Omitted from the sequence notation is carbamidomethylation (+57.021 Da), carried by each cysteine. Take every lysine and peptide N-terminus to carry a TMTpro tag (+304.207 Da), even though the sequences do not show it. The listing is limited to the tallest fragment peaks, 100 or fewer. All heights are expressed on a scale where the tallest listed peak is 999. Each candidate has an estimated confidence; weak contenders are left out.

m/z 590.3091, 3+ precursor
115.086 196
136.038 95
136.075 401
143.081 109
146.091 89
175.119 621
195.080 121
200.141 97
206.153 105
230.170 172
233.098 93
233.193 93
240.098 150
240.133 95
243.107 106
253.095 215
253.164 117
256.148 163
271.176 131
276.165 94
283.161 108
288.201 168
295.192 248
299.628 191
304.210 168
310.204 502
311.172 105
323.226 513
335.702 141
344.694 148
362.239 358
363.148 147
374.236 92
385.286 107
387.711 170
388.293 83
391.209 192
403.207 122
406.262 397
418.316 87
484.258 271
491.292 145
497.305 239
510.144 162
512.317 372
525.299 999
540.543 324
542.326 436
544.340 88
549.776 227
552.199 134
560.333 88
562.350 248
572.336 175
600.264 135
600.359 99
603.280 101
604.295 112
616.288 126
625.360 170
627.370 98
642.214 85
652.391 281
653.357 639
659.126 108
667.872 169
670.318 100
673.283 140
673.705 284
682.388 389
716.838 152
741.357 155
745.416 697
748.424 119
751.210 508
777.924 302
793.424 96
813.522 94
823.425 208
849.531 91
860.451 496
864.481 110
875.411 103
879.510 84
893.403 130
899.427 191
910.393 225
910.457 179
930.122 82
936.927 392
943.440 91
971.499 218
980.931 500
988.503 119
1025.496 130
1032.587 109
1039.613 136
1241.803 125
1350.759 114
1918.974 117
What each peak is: y1 175.119 | y2 288.201 | y6 745.416 | y7 860.451 | y8 988.503 | b1 362.239 | b2 525.299 | b3 653.357 | y2-NH3 271.176 | y4-H2O 512.317 | y9-H2O²⁺ 549.776 | a2 497.305 | a3 625.360 | immonium Y 136.075
Best hit: GYQQQDSQELLR
Est. probability: 0.99
PTMs: only the fixed ones; Error: -1.2 ppm; Backbone bonds with an ion: 8 of 11; Protein: Ubiquitin carboxyl-terminal hydrolase 16 (USP16, Q9Y5T5); Taxon: Homo sapiens; Order not shown by the fragments: S7-L10

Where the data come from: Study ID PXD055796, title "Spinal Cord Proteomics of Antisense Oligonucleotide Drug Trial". Organism: Homo sapiens. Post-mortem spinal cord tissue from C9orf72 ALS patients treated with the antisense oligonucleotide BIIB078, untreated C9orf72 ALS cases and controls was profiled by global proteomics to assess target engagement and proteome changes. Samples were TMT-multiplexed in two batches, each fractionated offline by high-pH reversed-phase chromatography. Sample details: run type: fraction series; material: spinal cord tissue; extract: high-pH reversed-phase peptide fraction; fraction: 49. Protease used: trypsin. MS/MS on Orbitrap Astral, fragmentation by HCD.